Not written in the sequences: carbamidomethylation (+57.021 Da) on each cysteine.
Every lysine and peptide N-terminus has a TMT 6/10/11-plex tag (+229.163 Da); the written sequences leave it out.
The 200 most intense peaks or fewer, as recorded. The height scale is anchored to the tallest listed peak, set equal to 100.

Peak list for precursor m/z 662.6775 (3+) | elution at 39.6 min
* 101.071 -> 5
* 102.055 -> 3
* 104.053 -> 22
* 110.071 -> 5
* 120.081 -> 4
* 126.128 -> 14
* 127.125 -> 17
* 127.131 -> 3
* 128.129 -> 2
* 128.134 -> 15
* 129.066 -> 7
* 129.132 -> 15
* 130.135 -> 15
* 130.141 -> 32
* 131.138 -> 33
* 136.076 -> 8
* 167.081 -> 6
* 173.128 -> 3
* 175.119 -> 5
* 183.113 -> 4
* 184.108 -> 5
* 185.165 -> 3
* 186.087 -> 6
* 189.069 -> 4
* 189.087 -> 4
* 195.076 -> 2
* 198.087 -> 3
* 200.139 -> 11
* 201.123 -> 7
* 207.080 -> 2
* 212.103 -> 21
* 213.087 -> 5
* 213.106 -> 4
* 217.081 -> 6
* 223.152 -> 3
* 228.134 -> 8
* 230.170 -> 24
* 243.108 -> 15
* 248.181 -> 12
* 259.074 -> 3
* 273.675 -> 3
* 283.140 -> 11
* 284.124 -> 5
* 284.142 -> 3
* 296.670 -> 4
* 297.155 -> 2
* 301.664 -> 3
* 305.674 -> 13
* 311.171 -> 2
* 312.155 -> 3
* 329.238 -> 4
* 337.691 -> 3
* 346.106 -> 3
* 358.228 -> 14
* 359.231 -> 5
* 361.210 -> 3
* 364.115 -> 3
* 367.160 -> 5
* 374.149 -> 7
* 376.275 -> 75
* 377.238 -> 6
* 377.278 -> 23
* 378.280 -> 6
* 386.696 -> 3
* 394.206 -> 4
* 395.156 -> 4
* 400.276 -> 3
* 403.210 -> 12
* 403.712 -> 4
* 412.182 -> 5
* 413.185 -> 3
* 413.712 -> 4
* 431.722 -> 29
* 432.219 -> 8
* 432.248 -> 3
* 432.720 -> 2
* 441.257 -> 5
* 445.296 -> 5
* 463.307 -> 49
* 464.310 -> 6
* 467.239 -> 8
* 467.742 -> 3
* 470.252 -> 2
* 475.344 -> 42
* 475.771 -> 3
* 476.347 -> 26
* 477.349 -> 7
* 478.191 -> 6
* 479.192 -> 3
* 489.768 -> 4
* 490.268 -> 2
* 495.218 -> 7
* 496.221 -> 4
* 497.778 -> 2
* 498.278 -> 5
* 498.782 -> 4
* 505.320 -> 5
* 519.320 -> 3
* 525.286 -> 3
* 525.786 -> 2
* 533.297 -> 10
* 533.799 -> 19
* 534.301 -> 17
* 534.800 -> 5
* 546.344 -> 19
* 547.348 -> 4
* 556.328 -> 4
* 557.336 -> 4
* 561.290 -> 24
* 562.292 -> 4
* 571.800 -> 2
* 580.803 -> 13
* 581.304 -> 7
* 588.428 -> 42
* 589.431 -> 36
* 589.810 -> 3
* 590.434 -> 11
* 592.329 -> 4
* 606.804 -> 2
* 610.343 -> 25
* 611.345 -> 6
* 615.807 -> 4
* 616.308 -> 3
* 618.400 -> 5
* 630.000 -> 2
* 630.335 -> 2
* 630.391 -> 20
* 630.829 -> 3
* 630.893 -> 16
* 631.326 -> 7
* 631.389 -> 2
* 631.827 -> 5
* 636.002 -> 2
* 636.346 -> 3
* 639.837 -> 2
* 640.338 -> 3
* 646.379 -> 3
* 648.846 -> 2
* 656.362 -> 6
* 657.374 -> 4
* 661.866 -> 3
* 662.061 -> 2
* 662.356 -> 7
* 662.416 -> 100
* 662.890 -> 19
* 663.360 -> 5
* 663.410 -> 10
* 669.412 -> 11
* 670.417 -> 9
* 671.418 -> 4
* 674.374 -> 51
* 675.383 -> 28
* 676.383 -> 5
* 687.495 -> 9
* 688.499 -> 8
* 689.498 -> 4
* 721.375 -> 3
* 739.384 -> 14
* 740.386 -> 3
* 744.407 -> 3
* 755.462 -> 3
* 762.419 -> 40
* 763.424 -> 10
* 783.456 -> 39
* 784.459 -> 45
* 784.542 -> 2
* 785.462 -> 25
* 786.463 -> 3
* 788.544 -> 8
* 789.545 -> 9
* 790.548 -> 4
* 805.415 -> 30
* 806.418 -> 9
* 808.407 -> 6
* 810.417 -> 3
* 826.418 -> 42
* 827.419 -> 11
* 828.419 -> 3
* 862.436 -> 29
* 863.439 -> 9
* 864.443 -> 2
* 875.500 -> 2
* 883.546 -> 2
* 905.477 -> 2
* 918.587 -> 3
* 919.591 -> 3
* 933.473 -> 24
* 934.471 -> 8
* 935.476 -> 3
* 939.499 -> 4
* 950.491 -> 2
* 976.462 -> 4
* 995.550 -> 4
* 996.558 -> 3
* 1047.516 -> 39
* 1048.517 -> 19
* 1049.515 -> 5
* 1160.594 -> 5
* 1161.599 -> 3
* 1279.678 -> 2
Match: MAEIMGANISEM(ox)SK
ID confidence: 99%
Chemical formula: C77[13C]8H146N18[15N]2O27S3
Matched intensity: 50%
Bond coverage: 13 of 13
Taxon: Oceanidesulfovibrio marinus
Residues whose order the peaks leave open: none
Peak labels: 376.28 -> y1, 674.37 -> b4, 463.31 -> y2, 826.42 -> y5, 762.42 -> y5-CH4SO, 1047.52 -> b8, 131.14 -> tag reporter, 130.14 -> tag reporter, 805.42 -> b5, 862.44 -> b6, 675.38 -> y4-CH4SO, 610.34 -> y3, 933.47 -> b7, 561.29 -> b3, 230.17 -> tag ion, 377.28 -> y1 M+1, 104.05 -> Imm-M, 1048.52 -> b8 M+1, 546.34 -> y3-CH4SO, 127.13 -> tag reporter, 130.14 -> tag reporter, 129.13 -> tag reporter, 243.11 -> GAN internal, 128.13 -> tag reporter, 739.38 -> y4, 126.13 -> tag reporter, 305.67 -> y3++, 200.14 -> NI-CO internal, 827.42 -> y5 M+1, 533.30 -> a3, 763.42 -> y5-CH4SO M+1, 806.42 -> b5 M+1, 863.44 -> b6 M+1, 934.47 -> b7 M+1, 228.13 -> NI internal, 201.12 -> IS internal, 374.15 -> MGAN internal, 129.07 -> GA internal, 186.09 -> AN internal, 656.36 -> b4-H2O, 464.31 -> y2 M+1, 611.35 -> y3 M+1, 808.41 -> y5-H2O, 217.08 -> SE internal, 378.28 -> y1 M+2, 676.38 -> y4-CH4SO M+1, 1049.52 -> b8 M+2, 101.07 -> GA-CO internal, 1160.59 -> b9, 445.30 -> y2-H2O, 189.07 -> MG internal, 562.29 -> b3 M+1, 296.67 -> y3-H2O++, 547.35 -> y3-CH4SO M+1, 189.09 -> SE-CO internal, 183.11 -> IS-H2O internal, 939.50 -> y6, 592.33 -> y3-H2O, 413.71 -> y5++, 721.38 -> y4-H2O, 828.42 -> y5 M+2, 646.38 -> a4, 364.12 -> SEM(ox) internal, 935.48 -> b7 M+2, 361.21 -> b1, 740.39 -> y4 M+1, 346.11 -> SEM(ox)-H2O internal, 223.15 -> y2-H2O++, 432.25 -> b2, 102.06 -> Imm-E, 127.13 -> tag reporter, 1161.60 -> b9 M+1, 173.13 -> IS-CO internal, 273.68 -> y3-CH4SO++, 905.48 -> a7, 864.44 -> b6 M+2, 128.13 -> tag reporter, 875.50 -> y6-CH4SO, 470.25 -> y6++
Apparently also in the isolation window: QPTLNPNAETVLVK (3+, m/z 661.40): 475.34 -> y2, 556.33 -> b3, 588.43 -> y3, 669.41 -> b4, 687.50 -> y4, 783.46 -> b5, 788.54 -> y5

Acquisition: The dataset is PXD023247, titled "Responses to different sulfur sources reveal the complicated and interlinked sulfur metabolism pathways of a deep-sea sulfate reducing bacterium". The sample originates from Oceanidesulfovibrio marinus. Experimental condition: run type: fraction series; strain: CS1; material: cells. Protease used: trypsin. For these measurements the instrument was Q Exactive Plus and fragmentation was done by HCD.